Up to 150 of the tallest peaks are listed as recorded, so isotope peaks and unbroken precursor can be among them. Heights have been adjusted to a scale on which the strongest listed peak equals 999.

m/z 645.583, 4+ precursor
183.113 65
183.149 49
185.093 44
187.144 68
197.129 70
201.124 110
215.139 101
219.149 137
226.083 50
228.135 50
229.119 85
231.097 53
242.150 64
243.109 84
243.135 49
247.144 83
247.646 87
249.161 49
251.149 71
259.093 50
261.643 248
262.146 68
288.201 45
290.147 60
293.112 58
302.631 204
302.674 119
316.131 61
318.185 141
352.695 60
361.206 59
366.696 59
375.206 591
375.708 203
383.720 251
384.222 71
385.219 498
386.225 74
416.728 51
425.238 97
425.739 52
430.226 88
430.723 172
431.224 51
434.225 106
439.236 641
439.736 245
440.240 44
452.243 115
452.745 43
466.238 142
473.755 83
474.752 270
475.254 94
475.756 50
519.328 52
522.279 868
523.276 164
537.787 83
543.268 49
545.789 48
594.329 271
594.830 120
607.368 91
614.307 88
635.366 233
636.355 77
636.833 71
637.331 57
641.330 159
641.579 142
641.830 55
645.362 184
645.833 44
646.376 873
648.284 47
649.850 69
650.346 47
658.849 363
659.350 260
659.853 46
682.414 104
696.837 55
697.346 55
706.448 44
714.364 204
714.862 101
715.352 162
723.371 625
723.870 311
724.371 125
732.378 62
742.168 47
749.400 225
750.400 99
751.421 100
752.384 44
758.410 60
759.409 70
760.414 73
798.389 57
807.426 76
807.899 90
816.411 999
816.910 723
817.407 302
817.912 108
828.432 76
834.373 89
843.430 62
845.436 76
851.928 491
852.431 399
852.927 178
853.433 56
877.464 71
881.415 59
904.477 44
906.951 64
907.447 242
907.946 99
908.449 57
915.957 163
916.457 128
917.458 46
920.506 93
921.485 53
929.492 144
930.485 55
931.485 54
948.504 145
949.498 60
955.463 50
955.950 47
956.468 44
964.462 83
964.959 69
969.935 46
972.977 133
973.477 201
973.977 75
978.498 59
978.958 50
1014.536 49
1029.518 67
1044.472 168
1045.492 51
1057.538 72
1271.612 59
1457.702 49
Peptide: RIDHLNQAWEELQTLTANRDR
Certainty: high
Mods: none | Matched intensity: 72% | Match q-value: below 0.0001 | Protein match: Spectrin alpha actinin (EmuJ_000151600, A0A087VZH0) | Taxon: Echinococcus multilocularis
Ion assignments: 187.144 is internal TL-CO, 197.129 is internal TL-H2O, 201.124 is internal ID-CO, 215.139 is internal TL, 228.135 is internal LN, 229.119 is internal ID, 231.097 is internal EE-CO, 242.150 is internal LQ, 243.109 is internal NQ, 243.135 is internal EL, 251.149 is internal HL, 259.093 is internal EE, 261.643 is b4^2+, 262.146 is b4^2+ isotope, 290.147 is y2, 316.131 is internal WE, 318.185 is b5^2+, 366.696 is y6^2+, 375.206 is b6^2+, 375.708 is b6^2+ isotope, 385.219 is b3, 386.225 is b3 isotope, 430.226 is b7-H2O^2+, 430.723 is b7-NH3^2+, 431.224 is b7-NH3^2+ isotope, 439.236 is b7^2+, 439.736 is b7^2+ isotope, 440.240 is b7^2+ 2nd isotope, 466.238 is b8-NH3^2+, 473.755 is y8^2+, 474.752 is b8^2+, 475.254 is b8^2+ isotope, 475.756 is b8^2+ 2nd isotope, 522.279 is b4, 537.787 is y9^2+, 543.268 is y4-NH3, 594.329 is y10^2+, 594.830 is y10^2+ isotope, 607.368 is a5, 614.307 is y5-NH3, 635.366 is b5, 641.330 is p-NH3^4+, 641.579 is p-NH3^4+ isotope, 641.830 is p-NH3^4+ 2nd isotope, 649.850 is y11-H2O^2+, 650.346 is y11-H2O^2+ isotope, 658.849 is y11^2+, 659.350 is y11^2+ isotope, 659.853 is y11^2+ 2nd isotope, 696.837 is b11^2+, 714.364 is y6-H2O, 715.352 is y6-NH3, 723.371 is y12^2+, 723.870 is y12^2+ isotope, 724.371 is y12^2+ 2nd isotope, 732.378 is y6, 749.400 is b6, 750.400 is b6 isotope, 807.899 is y13-NH3^2+, 816.411 is y13^2+, 816.910 is y13^2+ isotope, 817.407 is y13^2+ 2nd isotope, 817.912 is y13^2+ 3rd isotope, 828.432 is y7-NH3, 851.928 is y14^2+, 852.431 is y14^2+ isotope, 852.927 is y14^2+ 2nd isotope, 853.433 is y14^2+ 3rd isotope, 877.464 is b7, 906.951 is y15-H2O^2+, 907.447 is y15-NH3^2+, 907.946 is y15-NH3^2+ isotope, 908.449 is y15-NH3^2+ 2nd isotope, 915.957 is y15^2+, 916.457 is y15^2+ isotope, 920.506 is a8, 948.504 is b8, 964.462 is y16-NH3^2+, 964.959 is y16-NH3^2+ isotope, 972.977 is y16^2+, 973.477 is y16^2+ isotope, 973.977 is y16^2+ 2nd isotope, 1029.518 is y17^2+, 1057.538 is y9-NH3

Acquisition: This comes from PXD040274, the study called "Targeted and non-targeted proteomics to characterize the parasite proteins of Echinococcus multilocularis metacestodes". Organism: Echinococcus multilocularis. Experimental condition: material: metacestode vesicle tissue; method: nanoLC C18, Q Exactive, data-dependent label-free. Proteolysis was carried out with trypsin. Precursors were fragmented using HCD.